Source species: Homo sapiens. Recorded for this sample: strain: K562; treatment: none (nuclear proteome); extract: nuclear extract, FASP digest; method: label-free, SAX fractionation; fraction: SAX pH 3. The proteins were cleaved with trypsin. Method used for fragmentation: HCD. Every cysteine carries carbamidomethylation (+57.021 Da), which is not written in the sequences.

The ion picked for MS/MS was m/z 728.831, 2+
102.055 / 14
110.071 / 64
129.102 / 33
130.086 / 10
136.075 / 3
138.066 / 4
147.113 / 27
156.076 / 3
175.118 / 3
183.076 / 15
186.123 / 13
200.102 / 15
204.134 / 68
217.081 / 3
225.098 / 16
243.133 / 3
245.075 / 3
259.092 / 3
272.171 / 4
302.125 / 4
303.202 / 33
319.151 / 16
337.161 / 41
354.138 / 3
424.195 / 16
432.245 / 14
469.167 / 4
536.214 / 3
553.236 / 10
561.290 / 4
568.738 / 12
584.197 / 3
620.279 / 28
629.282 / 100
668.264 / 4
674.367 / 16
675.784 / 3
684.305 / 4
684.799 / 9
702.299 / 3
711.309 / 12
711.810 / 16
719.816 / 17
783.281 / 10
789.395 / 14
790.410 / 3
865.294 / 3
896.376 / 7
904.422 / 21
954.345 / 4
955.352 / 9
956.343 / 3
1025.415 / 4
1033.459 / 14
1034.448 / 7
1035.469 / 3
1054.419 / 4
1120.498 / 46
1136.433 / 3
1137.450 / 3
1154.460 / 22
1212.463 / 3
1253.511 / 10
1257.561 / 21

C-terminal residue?
K (lysine).

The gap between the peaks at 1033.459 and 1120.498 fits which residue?
A residue mass of 87.032, that of serine (S), matches the observed gap of 87.039.

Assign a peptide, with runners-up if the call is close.
- AQHSEN[Deamidated]DLEEVGK (confidence 99%)

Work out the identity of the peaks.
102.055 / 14 imm. E
110.071 / 64 imm. H
129.102 / 33 y1-H2O
130.086 / 10 y1-NH3
136.075 / 3 unknown
138.066 / 4 unknown
147.113 / 27 y1
156.076 / 3 unknown
175.118 / 3 unknown
183.076 / 15 b2-NH3
186.123 / 13 y2-H2O
200.102 / 15 b2
204.134 / 68 y2
217.081 / 3 internal SE
225.098 / 16 internal HS
243.133 / 3 internal LE
245.075 / 3 internal EN[Deamidated]
259.092 / 3 internal EE
272.171 / 4 unknown
302.125 / 4 unknown
303.202 / 33 y3
319.151 / 16 b3-H2O
337.161 / 41 b3
354.138 / 3 internal HSE
424.195 / 16 b4
432.245 / 14 y4
469.167 / 4 internal HSEN[Deamidated]
536.214 / 3 b5-NH3
553.236 / 10 b5
561.290 / 4 y5
568.738 / 12 unknown
584.197 / 3 unknown
620.279 / 28 y11-H2O++
629.282 / 100 y11++
668.264 / 4 b6
674.367 / 16 y6
675.784 / 3 unknown
684.305 / 4 y12-H2O++
684.799 / 9 y12-NH3++
702.299 / 3 unknown
711.309 / 12 unknown
711.810 / 16 unknown
719.816 / 17 precursor-H2O++
783.281 / 10 b7
789.395 / 14 y7
790.410 / 3 unknown
865.294 / 3 unknown
896.376 / 7 b8
904.422 / 21 y8
954.345 / 4 unknown
955.352 / 9 unknown
956.343 / 3 unknown
1025.415 / 4 b9
1033.459 / 14 y9
1034.448 / 7 unknown
1035.469 / 3 unknown
1054.419 / 4 unknown
1120.498 / 46 y10
1136.433 / 3 b10-H2O
1137.450 / 3 unknown
1154.460 / 22 b10
1212.463 / 3 unknown
1253.511 / 10 b11
1257.561 / 21 y11

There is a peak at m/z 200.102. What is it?
The peak at m/z 200.102 comes from b2, that is, the first 2 residues (AQ), charge 1+.

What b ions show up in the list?
b2, b3, b4, b5, b6, b7, b8, b9, b10 and b11.